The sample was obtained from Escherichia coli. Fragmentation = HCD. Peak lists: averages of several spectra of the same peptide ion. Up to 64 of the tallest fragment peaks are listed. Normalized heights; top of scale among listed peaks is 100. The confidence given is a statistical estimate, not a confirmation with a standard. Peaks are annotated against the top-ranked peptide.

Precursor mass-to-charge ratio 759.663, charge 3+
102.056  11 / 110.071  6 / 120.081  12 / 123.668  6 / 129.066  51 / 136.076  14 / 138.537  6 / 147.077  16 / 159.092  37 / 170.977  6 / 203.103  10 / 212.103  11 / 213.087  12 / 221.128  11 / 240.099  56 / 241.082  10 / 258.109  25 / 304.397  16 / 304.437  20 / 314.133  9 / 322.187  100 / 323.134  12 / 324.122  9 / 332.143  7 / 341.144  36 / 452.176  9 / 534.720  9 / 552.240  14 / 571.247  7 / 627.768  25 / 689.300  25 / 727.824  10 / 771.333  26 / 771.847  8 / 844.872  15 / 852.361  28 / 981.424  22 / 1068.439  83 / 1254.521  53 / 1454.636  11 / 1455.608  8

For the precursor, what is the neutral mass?
That works out to 2275.967 Da: (m/z − 1.00728) × 3.

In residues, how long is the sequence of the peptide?
Its length is 18 residues.

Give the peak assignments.
102.056 [a1] | 110.071 [imm. H] | 120.081 [imm. F] | 136.076 [imm. Y] | 159.092 [imm. W] | 240.099 [b2-H2O] | 241.082 [b2-NH3] | 258.109 [b2] | 314.133 [internal TET-H2O] | 322.187 [y2] | 332.143 [internal TET] | 341.144 [b3-H2O] | 534.720 [y8^2] | 552.240 [y4] | 627.768 [y9^2] | 689.300 [y5] | 727.824 [y11^2] | 771.333 [y12^2] | 771.847 [y12^2 isotope] | 844.872 [y13^2] | 852.361 [y6] | 1068.439 [y8] | 1254.521 [y9] | 1454.636 [y11]

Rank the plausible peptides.
EQTETFSSLWSEYHDDFR
Assignment confidence: 0.99

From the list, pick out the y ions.
y2, y4, y5, y6, y8, y9, y11, y12 and y13.